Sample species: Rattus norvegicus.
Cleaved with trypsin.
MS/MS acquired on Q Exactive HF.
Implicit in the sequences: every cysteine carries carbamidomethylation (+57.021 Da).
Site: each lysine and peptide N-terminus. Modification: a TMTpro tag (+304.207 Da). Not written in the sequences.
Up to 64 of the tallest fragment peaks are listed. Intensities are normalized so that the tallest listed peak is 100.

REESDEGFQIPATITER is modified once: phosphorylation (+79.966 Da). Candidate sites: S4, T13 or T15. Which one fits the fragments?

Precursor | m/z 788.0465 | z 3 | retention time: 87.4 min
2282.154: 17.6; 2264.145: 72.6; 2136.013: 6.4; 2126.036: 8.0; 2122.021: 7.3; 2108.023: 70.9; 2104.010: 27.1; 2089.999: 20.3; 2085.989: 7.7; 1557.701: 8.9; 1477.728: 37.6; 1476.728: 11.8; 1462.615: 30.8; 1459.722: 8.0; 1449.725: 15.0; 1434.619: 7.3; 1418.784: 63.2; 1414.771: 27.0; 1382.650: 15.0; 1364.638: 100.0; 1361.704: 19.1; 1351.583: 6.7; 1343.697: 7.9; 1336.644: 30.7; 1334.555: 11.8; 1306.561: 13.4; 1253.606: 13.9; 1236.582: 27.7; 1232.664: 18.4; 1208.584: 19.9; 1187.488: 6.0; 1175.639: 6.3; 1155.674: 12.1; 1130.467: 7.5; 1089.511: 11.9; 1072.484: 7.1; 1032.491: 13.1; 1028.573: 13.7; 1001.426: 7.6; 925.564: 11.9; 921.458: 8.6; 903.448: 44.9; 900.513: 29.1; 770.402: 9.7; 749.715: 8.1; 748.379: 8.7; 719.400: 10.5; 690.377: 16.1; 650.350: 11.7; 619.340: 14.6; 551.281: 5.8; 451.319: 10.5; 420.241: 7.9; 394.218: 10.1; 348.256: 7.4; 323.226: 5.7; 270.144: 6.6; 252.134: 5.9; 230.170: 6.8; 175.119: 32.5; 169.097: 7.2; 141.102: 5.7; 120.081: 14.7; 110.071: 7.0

A modification at S4 accounts for y8 at 900.513, y12 at 1361.704 and b9 at 1462.615, whereas one at T13 does not. Fits S4, not T15: y8 at 900.513, y12 at 1361.704 and b9 at 1462.615. The residue carrying it is S4: REES[+79.9663]DEGFQIPATITER.

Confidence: 0.99
Identified fragments: b9-H3PO4 = 1364.638, b5-H3PO4 = 903.448, b10-H3PO4 = 1477.728, y1 = 175.119, b9 = 1462.615, y8 = 900.513, b8-H3PO4 = 1236.582, y12 = 1361.704, y11 = 1232.664, y6 = 690.377, imm. F = 120.081, y5 = 619.340, y9 = 1028.573, a8 = 1306.561, b6-H3PO4 = 1032.491, b7-H3PO4 = 1089.511, b8 = 1334.555, y13 = 1476.728, b3 = 719.400, y7^2+ = 394.218, y7-NH3 = 770.402, b10-H2O = 1557.701, y12-H2O = 1343.697, b5 = 1001.426, b6 = 1130.467, a9 = 1434.619, internal PA = 169.097, internal PAT = 270.144, y10 = 1175.639, b7 = 1187.488, internal PAT-H2O = 252.134, internal PA-CO = 141.102